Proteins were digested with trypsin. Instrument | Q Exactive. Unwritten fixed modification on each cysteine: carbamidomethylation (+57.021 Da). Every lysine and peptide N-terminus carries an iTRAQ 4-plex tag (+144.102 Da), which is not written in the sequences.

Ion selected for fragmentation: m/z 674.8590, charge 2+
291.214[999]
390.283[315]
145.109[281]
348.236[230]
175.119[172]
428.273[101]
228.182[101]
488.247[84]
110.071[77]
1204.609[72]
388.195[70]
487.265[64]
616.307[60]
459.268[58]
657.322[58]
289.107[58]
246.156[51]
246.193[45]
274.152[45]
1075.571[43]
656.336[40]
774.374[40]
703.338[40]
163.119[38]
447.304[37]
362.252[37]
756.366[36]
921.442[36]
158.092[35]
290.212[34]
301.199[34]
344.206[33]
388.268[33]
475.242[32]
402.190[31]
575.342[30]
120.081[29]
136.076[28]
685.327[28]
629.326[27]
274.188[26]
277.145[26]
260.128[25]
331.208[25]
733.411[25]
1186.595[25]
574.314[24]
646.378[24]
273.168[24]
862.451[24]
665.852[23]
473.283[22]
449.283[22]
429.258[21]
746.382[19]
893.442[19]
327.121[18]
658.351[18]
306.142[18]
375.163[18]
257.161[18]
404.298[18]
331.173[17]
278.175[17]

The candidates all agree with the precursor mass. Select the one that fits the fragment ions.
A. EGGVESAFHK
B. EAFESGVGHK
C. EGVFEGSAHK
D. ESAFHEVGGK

Choice A (EGGVESAFHK). Matched ions (b and y): 15 for A, 5 for B, 6 for C and 4 for D.

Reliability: 99%
Matched peaks: 110.07 imm(H) | 120.08 imm(F) | 145.11 whole tag | 246.16 a1 | 274.15 b1 | 274.19 y1-NH3 | 291.21 y1 | 306.14 int(SAF) | 331.17 b2 | 388.20 b3 | 428.27 y2 | 459.27 a4 | 487.27 b4 | 575.34 y3 | 616.31 b5 | 646.38 y4 | 665.85 prec-H2O++ | 685.33 b6-H2O | 703.34 b6 | 733.41 y5 | 746.38 a7 | 756.37 b7-H2O | 774.37 b7 | 862.45 y6 | 893.44 a8 | 921.44 b8 | 1075.57 y9